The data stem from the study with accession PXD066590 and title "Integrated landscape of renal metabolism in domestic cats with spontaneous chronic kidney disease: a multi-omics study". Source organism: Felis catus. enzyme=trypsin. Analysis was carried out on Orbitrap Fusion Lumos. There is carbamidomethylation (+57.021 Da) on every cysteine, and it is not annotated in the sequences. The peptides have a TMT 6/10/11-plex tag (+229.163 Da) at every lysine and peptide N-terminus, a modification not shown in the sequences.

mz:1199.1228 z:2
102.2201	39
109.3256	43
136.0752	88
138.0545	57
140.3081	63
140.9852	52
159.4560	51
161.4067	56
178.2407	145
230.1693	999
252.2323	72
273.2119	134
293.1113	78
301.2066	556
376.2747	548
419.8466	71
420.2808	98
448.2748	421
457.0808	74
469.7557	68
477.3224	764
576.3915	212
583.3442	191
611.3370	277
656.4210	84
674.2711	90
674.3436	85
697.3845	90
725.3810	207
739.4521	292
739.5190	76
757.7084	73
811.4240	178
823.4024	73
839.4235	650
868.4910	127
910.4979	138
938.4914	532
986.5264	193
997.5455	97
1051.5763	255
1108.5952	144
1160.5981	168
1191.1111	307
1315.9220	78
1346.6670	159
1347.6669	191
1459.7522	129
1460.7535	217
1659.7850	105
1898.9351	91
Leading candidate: AFYNNVLGEYEEYVTK (prob. 0.99)
Mods: only the fixed ones; Error: +0.2 ppm; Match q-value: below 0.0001; Source protein: Ornithine aminotransferase (OAT, A0ABI7WPD1); Residues: 114-129
Explained peaks: {"376.27": "y1 +K", "477.32": "y2 +T", "576.39": "y3 +V", "739.45": "y4 +Y", "868.49": "y5 +E", "997.55": "y6 +E", "1160.60": "y7 +Y", "1346.67": "y9 +GE", "1459.75": "y10 +L", "301.21": "b1 +A", "448.27": "b2 +F", "611.34": "b3 +Y", "725.38": "b4 +N", "839.42": "b5 +N", "938.49": "b6 +V", "1051.58": "b7 +L", "1108.60": "b8 +G", "273.21": "a1", "420.28": "a2", "583.34": "a3", "697.38": "a4", "811.42": "a5", "910.50": "a6", "293.11": "int EY", "136.08": "imm Y", "230.17": "whole tag", "1347.67": "y9+i", "1460.75": "y10+i"}